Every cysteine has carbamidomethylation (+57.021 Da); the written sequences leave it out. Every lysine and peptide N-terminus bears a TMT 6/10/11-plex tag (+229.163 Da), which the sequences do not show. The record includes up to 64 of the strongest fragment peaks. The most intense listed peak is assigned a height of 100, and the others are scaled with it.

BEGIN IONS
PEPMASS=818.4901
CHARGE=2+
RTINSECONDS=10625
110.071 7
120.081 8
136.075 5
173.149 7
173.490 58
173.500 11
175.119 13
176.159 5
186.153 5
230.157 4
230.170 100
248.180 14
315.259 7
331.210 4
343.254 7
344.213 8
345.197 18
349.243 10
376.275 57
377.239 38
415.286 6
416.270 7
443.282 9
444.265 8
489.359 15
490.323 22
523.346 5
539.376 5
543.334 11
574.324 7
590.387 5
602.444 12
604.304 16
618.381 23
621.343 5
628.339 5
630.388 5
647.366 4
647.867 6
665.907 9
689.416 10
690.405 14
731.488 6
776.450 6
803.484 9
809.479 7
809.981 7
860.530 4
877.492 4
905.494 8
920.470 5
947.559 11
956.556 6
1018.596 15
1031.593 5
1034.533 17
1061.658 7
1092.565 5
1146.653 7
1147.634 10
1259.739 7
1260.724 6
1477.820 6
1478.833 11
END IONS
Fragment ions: 376.275 (y(1) +K); 489.359 (y(2) +L); 602.444 (y(3) +L); 731.488 (y(4) +E); 860.530 (y(5) +E); 947.559 (y(6) +S); 1018.596 (y(7) +A); 1146.653 (y(8) +Q); 1259.739 (y(9) +L); 377.239 (b(1) +F); 490.323 (b(2) +L); 618.381 (b(3) +Q); 689.416 (b(4) +A); 776.450 (b(5) +S); 905.494 (b(6) +E); 1034.533 (b(7) +E); 349.243 (a(1)); 590.387 (a(3)); 877.492 (a(6)); 809.479 (prec-H2O^2+); 809.981 (prec-NH3^2+); 120.081 (Imm-F); 230.170 (whole tag)
Best candidate: FLQASEELLK (0.99)
Modifications: only the fixed ones
Chemical formula: C70[13C]8H128N14[15N]2O21
Calculated mass: 1634.9649 Da
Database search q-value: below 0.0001
Order taken from the database: none

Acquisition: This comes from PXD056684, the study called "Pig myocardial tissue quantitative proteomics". The origin of the sample is Sus scrofa domesticus. The proteins were cleaved with trypsin. Tandem mass spectra were obtained on Orbitrap Fusion by means of HCD fragmentation.